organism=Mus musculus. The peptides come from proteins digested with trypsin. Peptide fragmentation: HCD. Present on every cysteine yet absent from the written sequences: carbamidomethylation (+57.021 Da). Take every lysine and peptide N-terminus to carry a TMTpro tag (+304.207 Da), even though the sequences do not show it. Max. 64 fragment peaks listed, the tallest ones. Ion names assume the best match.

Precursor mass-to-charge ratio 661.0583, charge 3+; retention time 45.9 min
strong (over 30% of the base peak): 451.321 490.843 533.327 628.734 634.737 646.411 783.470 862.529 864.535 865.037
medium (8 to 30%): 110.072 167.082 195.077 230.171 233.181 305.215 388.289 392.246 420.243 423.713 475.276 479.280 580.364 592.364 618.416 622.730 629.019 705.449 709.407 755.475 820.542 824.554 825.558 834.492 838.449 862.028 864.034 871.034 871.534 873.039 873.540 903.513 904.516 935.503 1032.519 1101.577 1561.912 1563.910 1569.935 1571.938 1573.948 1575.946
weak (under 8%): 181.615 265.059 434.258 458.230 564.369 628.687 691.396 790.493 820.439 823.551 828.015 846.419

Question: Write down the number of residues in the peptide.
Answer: 9 residues.

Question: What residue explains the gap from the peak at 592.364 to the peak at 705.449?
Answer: Gap: 113.085 | Match: leucine or isoleucine (L/I) | Residue mass: 113.084

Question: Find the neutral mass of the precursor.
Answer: Computed: 1980.153 Da. Method: (m/z − 1.00728) × 3.

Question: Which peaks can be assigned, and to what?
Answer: {"y1+": 451.32, "y3++": 490.84, "b1+": 392.25, "b2+": 479.28, "b3+": 592.36, "b4+": 705.45, "b5+": 834.49, "y6-H3PO4++": 646.41, "b6-H3PO4+": 903.51, "a3+": 564.37, "tag ion": 305.22, "b6-H3PO4+ 13C": 904.52}

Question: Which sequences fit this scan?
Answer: SSILES(+79.97)PKK (confidence 99%)

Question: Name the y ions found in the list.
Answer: y1 and y3.

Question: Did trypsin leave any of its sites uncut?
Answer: The sequence shows 1: after K8.

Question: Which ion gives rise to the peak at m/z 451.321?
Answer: The ion at m/z 451.321 is y1+, corresponding to the last residue (K), charge 1+.

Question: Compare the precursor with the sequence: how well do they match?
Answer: The m/z should be 661.0566 in theory, so the error is +2.6 ppm.